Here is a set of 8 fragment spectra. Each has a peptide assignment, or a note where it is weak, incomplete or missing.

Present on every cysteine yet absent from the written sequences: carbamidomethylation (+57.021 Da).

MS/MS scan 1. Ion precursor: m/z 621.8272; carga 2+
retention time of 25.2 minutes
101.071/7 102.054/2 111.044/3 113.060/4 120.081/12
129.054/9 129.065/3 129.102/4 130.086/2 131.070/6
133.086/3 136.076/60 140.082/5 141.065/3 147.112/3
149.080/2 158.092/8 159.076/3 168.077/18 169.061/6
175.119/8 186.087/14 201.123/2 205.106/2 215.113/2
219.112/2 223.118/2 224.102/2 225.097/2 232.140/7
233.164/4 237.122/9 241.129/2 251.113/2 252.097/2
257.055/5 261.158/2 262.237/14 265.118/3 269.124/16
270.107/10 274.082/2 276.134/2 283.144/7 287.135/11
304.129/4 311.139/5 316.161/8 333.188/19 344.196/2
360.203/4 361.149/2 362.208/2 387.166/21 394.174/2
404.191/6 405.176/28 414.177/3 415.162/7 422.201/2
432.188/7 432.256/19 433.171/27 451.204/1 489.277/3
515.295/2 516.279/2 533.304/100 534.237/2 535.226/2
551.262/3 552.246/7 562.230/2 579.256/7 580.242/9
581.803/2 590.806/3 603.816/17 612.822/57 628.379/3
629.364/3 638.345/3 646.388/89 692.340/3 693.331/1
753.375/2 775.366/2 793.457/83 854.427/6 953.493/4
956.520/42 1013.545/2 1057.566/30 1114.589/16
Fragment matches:
- 175.12: y1
- 232.14: y2
- 333.19: y3
- 432.26: y4
- 533.30: y5
- 646.39: y6
- 793.46: y7
- 956.52: y8
- 1057.57: y9
- 1114.59: y10
- 186.09: b2
- 287.14: b3
- 215.11: y2-17
- 316.16: y3-17
- 515.30: y5-18
- 516.28: y5-17
- 628.38: y6-18
- 629.36: y6-17
- 168.08: b2-18
- 169.06: b2-17
- 269.12: b3-18
- 270.11: b3-17
- 432.19: b4-18
- 433.17: b4-17
- 579.26: b5-18
- 580.24: b5-17
- 692.34: b6-18
- 101.07: a1
- 158.09: a2
- 612.82: precursor-18(2+)
- 141.07: internal GT-18
- 159.08: internal GT
- 201.12: internal TV
- 233.16: internal FI-28
- 237.12: internal TY-28
- 261.16: internal FI
- 265.12: internal TY
- 283.14: internal YF-28
- 311.14: internal YF
- 344.20: internal FIT-18
- 362.21: internal FIT
- 120.08: imm F
- 136.08: imm Y
What it could be:
#1 QGTYFITVTGR, probability 0.99

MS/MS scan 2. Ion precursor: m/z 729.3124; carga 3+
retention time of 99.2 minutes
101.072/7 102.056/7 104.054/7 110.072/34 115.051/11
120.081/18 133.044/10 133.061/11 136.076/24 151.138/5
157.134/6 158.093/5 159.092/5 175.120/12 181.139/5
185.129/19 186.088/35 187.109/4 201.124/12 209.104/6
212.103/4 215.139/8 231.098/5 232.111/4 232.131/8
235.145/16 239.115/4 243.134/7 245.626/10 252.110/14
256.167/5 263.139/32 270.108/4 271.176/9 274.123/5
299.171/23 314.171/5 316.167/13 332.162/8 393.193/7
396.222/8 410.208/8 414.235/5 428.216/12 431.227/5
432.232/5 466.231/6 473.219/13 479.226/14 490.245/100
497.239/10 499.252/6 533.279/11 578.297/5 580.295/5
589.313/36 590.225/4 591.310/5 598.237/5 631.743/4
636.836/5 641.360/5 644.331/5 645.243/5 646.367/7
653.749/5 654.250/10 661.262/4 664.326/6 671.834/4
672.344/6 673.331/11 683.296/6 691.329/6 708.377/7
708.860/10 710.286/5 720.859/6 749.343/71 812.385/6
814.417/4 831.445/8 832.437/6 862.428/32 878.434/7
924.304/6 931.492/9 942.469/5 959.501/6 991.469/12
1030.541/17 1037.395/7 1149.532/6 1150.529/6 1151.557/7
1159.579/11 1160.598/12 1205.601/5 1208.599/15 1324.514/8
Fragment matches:
- 175.12: y1
- 393.19: y3
- 490.25: y4
- 245.63: y4(2+)
- 589.31: y5
- 749.34: y6
- 862.43: y7
- 991.47: y8
- 1149.53: y10
- 270.11: b2
- 598.24: b10(2+)
- 1324.51: b11
- 158.09: y1-17
- 473.22: y4-17
- 654.25: b11-17(2+)
- 102.06: imm E
- 104.05: imm M
- 110.07: imm H
- 133.04: imm C(cam)
- 1150.53: y10 isotope
What it could be:
#1 [+43.0058]-Q[+0.9840]PNEHNCLGTELCVPMSR, probability 0.70
#2 [+43.0058]-QPN[+0.9840]EHNCLGTELCVPMSR, probability 0.10
#3 [+43.0058]-QPNEHN[+0.9840]CLGTELCVPMSR, probability 0.10

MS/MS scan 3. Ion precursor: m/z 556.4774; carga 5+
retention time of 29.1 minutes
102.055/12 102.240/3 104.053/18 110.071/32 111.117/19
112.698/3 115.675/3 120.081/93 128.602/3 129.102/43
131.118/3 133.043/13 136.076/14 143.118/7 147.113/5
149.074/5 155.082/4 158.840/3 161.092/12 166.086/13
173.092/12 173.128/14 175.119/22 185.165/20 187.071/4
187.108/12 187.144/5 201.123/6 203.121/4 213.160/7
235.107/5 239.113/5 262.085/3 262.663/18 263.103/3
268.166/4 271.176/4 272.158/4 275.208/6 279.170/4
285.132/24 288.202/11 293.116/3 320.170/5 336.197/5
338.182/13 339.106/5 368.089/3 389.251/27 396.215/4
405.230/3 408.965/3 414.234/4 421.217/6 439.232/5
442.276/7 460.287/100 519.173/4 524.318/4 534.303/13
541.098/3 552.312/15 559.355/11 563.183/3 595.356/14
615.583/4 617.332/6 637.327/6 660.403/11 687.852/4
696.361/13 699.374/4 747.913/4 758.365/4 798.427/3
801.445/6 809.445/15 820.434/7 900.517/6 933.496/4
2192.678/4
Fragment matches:
- 175.12: y1
- 288.20: y2
- 389.25: y3
- 460.29: y4
- 559.36: y5
- 660.40: y6
- 820.43: y7
- 617.33: y11(2+)
- 271.18: y2-17
- 442.28: y4-18
- 102.06: a1
- 173.09: a2
- 173.13: internal SL-28
- 201.12: internal SL
- 239.11: internal HT
- 262.09: internal CT
- 272.16: internal TVA
- 320.17: internal SLH-18
- 338.18: internal SLH
- 414.23: internal GDKL
- 439.23: internal SLHT
- 110.07: imm H
- 120.08: imm F
- 133.04: imm C(cam)
What it could be:
#1 [+42.0106]-SAENCDKSLHTLFGDKLCTVATLR, probability 0.90

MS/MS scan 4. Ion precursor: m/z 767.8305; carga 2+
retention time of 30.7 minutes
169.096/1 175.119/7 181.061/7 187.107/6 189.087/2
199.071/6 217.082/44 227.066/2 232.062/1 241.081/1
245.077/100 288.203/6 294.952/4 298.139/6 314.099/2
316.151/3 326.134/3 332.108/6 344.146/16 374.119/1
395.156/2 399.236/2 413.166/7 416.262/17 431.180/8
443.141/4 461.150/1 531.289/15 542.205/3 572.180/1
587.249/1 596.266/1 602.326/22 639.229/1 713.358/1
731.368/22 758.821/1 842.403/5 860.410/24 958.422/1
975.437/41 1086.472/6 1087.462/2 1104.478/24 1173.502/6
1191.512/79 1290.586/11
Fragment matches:
- 175.12: y1
- 288.20: y2
- 416.26: y3
- 531.29: y4
- 602.33: y5
- 731.37: y6
- 860.41: y7
- 975.44: y8
- 1104.48: y9
- 1191.51: y10
- 596.27: y10(2+)
- 1290.59: y11
- 245.08: b2
- 344.15: b3
- 431.18: b4
- 399.24: y3-17
- 713.36: y6-18
- 842.40: y7-18
- 1086.47: y9-18
- 1087.46: y9-17
- 1173.50: y10-18
- 587.25: y10-18(2+)
- 227.07: b2-18
- 326.13: b3-18
- 413.17: b4-18
- 542.21: b5-18
- 217.08: a2
- 316.15: a3
- 758.82: precursor-18(2+)
- 169.10: internal VS-18
- 187.11: internal VS
- 314.10: internal SED-18
- 332.11: internal SED
- 374.12: internal EDE
- 461.15: internal SEDE
What it could be:
#1 DEVSEDEEADQLR, probability 0.99

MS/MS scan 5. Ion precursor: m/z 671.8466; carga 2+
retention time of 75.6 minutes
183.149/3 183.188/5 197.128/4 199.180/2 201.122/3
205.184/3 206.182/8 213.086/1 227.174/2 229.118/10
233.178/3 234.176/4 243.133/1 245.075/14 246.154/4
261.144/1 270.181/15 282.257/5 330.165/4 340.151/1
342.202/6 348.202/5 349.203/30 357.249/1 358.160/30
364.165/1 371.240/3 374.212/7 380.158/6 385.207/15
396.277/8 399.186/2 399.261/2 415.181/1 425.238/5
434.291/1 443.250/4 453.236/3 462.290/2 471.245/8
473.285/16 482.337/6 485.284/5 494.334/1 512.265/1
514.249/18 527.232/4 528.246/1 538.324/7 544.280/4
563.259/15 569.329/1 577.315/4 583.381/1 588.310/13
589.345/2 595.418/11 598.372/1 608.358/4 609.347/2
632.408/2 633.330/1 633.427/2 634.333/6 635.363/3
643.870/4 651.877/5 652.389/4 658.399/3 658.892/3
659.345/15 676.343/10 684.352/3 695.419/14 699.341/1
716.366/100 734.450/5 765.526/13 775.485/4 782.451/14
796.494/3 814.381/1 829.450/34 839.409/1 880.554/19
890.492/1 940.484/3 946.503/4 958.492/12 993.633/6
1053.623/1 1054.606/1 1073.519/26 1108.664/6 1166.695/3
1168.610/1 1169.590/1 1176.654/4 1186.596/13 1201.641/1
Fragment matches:
- 246.15: y2
- 374.21: y3
- 473.29: y4
- 588.31: y5
- 659.35: y6
- 716.37: y7
- 829.45: y8
- 958.49: y9
- 1073.52: y10
- 1186.60: y11
- 270.18: b2
- 385.21: b3
- 514.25: b4
- 684.35: b6
- 699.34: y7-17
- 940.48: y9-18
- 201.12: internal LD-28
- 229.12: internal LD
- 243.13: internal EI
- 245.08: internal DE
- 340.15: internal LDE-18
- 358.16: internal LDE
- 415.18: internal DEIG
- 471.25: internal LDEI
What it could be:
#1 [+43.0058]-ILDEIGADVQAR, probability 0.99

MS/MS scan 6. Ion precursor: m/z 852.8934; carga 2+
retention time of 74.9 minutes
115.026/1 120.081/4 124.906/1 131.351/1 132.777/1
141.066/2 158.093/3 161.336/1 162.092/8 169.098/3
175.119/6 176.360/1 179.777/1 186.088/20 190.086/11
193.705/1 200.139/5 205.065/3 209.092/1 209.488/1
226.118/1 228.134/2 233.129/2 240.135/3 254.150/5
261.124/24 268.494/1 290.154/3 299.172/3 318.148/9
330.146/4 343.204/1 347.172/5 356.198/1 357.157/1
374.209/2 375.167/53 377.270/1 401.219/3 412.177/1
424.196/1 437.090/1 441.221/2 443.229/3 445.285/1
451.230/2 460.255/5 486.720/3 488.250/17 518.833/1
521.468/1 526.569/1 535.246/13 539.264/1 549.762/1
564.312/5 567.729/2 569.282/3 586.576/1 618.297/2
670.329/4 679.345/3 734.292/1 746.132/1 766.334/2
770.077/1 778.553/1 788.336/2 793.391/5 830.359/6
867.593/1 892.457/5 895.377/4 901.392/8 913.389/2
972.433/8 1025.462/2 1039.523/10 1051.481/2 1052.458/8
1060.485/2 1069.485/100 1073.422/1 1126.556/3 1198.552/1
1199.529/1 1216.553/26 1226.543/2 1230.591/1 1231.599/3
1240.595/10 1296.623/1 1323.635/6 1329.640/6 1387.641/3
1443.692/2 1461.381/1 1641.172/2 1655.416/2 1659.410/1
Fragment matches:
- 175.12: y1
- 441.22: y3
- 569.28: y5
- 670.33: y6
- 830.36: y7
- 901.39: y8
- 972.43: y9
- 486.72: y9(2+)
- 1069.49: y10
- 535.25: y10(2+)
- 1216.55: y11
- 1329.64: y12
- 1443.69: y13
- 158.09: y1-17
- 424.20: y3-17
- 1051.48: y10-18
- 1052.46: y10-17
- 1198.55: y11-18
- 1199.53: y11-17
- 240.14: internal PAA
- 299.17: internal ANL
- 120.08: imm F
What it could be:
#1 [+43.0058]-FANLFPAACTGAHER, probability 0.90

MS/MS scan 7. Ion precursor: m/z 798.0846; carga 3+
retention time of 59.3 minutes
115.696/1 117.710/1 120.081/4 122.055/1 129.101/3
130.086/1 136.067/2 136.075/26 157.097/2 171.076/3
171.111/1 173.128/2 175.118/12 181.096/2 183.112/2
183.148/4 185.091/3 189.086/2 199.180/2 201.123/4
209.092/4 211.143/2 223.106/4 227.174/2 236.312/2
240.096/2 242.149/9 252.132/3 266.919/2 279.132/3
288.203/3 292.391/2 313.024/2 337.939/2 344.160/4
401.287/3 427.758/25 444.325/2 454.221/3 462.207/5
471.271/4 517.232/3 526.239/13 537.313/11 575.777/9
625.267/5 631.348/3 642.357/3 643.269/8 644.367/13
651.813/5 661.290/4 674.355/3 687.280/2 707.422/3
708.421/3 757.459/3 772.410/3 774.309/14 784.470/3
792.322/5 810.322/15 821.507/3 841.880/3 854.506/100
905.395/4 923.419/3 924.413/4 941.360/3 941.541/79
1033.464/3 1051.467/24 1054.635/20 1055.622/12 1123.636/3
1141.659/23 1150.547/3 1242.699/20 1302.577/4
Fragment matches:
- 175.12: y1
- 288.20: y2
- 401.29: y3
- 644.37: y5
- 757.46: y6
- 854.51: y7
- 427.76: y7(2+)
- 941.54: y8
- 471.27: y8(2+)
- 1054.64: y9
- 1141.66: y10
- 1242.70: y11
- 810.32: b7
- 923.42: b8
- 1051.47: b9
- 1150.55: b10
- 1123.64: y10-18
- 209.09: b2-18
- 661.29: b6-18
- 792.32: b7-18
- 905.40: b8-18
- 1033.46: b9-18
- 157.10: internal SP-28
- 171.08: internal ST-18
- 173.13: internal VT-28
- 183.11: internal VT-18
- 183.15: internal PI-28
- 185.09: internal SP
- 189.09: internal ST
- 199.18: internal IL-28
- 201.12: internal VT
- 211.14: internal PI
- 227.17: internal IL
- 242.15: internal LQ
- 136.08: imm Y
What it could be:
#1 EPYSTTMLQVTSLSPINEILR, probability 0.99

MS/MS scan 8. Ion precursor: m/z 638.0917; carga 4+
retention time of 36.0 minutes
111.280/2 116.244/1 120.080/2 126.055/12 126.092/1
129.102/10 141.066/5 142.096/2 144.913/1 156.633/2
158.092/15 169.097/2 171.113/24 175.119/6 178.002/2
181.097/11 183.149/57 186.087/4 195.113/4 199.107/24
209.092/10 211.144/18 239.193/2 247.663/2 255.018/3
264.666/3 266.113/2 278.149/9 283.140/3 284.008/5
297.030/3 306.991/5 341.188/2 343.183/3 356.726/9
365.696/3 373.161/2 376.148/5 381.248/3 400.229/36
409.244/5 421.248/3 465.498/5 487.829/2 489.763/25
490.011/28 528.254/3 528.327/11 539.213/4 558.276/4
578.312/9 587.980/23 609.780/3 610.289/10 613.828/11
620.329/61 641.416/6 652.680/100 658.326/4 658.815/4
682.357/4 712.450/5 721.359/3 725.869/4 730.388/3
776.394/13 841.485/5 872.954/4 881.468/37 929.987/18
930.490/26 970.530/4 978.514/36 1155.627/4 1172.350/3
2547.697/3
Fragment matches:
- 175.12: y1
- 400.23: y3
- 528.33: y4
- 264.67: y4(2+)
- 641.42: y5
- 712.45: y6
- 356.73: y6(2+)
- 841.49: y7
- 421.25: y7(2+)
- 970.53: y8
- 1155.63: y10
- 578.31: y10(2+)
- 613.83: y11(2+)
- 682.36: y12(2+)
- 725.87: y13(2+)
- 776.39: y14(2+)
- 881.47: y16(2+)
- 587.98: y16(3+)
- 929.99: y17(2+)
- 620.33: y17(3+)
- 978.51: y18(2+)
- 652.68: y18(3+)
- 186.09: b2
- 283.14: b3
- 872.95: y16-17(2+)
- 266.11: b3-17
- 158.09: a2
- 169.10: internal AP
- 171.11: internal PT-28
- 181.10: internal PT-18
- 183.15: internal PI-28
- 195.11: internal PP
- 199.11: internal PT
- 211.14: internal PI
- 409.24: internal PTPI
- 930.49: y17(2+) isotope
What it could be:
#1 NAPTPIPPPITSHAGQEEALKPQR, probability 0.99

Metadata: The biological material was derived from Homo sapiens. Method used for fragmentation: HCD.